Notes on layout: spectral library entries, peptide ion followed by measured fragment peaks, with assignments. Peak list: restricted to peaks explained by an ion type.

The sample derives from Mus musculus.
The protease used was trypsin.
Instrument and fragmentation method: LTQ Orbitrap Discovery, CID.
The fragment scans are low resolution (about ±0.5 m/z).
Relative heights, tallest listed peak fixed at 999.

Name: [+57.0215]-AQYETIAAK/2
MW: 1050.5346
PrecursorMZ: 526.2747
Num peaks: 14
200.1 31 y2-H2O
257.2 205 b2
289.3 47 y3
420.3 60 b3
462.5 38 y8++
503.3 75 y5
517.1 154 precursor-H2O++
632.5 165 y6
633.5 20 y6 isotope
795.4 999 y7
796.5 198 y7 isotope
834.3 38 b7
835.4 12 b7 isotope
923.3 21 y8
Conf.: 85%